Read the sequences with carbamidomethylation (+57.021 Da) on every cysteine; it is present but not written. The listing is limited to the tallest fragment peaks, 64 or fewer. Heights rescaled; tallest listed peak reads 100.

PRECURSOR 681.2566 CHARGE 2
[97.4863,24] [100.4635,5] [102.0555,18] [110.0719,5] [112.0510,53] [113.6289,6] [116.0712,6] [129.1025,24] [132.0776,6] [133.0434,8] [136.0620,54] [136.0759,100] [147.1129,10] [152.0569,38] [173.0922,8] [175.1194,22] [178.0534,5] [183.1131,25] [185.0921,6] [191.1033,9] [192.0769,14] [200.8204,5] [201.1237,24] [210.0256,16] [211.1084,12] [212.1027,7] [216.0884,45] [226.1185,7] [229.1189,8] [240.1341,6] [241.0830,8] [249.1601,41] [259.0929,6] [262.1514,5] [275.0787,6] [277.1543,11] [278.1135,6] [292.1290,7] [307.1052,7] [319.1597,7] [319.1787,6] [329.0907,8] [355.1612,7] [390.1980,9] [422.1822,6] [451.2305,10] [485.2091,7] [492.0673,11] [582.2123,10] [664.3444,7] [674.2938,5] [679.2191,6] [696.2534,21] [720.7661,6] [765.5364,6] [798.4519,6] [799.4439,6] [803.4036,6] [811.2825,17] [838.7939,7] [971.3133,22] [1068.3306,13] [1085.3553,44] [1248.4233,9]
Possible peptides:
1. IYNCDNCCSR, probability 99%
Chemical formula: C51H80N18O20S3
Mass error: +2.1 ppm
Matched intensity: 35%
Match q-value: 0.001
Order not fixed by the main ion series: none
Fragment ions: 175.1194: y_1 +R | 262.1514: y_2 +S | 422.1822: y_3 +C | 582.2123: y_4 +C | 696.2534: y_5 +N | 811.2825: y_6 +D | 971.3133: y_7 +C | 1085.3553: y_8 +N | 1248.4233: y_9 +Y | 277.1543: b_2 +IY | 1068.3306: y_8-17 | 249.1601: a_2 | 133.0434: immonium C(cam) | 136.0759: immonium Y

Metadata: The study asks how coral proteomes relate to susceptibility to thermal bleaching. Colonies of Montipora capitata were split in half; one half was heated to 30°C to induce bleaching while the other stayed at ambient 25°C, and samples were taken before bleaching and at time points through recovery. The sample: organism: Montipora capitata; material: coral tissue and skeletal matrix. Digestion protease: trypsin. Which instrument and fragmentation? Q Exactive and HCD.